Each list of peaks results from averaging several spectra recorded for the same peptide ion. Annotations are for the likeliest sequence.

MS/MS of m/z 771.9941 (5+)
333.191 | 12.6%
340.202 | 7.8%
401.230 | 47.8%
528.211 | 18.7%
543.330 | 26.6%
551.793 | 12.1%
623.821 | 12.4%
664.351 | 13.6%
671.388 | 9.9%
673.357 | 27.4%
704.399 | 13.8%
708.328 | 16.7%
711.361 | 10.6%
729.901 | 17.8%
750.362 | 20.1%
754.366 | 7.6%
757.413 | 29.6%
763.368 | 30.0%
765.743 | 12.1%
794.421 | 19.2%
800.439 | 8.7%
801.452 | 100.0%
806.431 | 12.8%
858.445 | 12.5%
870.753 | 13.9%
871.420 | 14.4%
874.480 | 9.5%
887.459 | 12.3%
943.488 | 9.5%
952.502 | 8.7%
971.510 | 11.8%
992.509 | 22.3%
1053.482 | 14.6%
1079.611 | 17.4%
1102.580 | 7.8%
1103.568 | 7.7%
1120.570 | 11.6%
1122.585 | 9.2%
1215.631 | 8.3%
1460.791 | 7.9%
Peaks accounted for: 704.399 y7 | 801.452 y8 +P | 401.230 y8++ | 1102.580 b10 | 551.793 b10++ | 623.821 b12++ +GS | 673.357 b13++ +V | 729.901 b14++ +L | 794.421 b15++ +E | 858.445 b16++ +Q | 952.502 b18++ +ST | 971.510 b9-NH3 | 664.351 b13-H2O++ | 943.488 b18-H2O++ | 992.509 b19-NH3++ | 340.202 int(PNK) | 528.211 int(PEWD) | 1103.568 b10 13C
Match: HN[Deamidated]LRAPLANNGSVLEQSTPNKWPEWDVPGGQLTTK [45%]; or HNLRAPLANN[Deamidated]GSVLEQSTPNKWPEWDVPGGQLTTK [35%]; or HNLRAPLAN[Deamidated]NGSVLEQSTPNKWPEWDVPGGQLTTK [5%]
Localization is not certain.
From protein: Glucose-1-phosphatase (agp, P19926)
Position in protein: 40-74
Species: Escherichia coli

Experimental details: Sample source (organism): Escherichia coli. The method of fragmentation was HCD.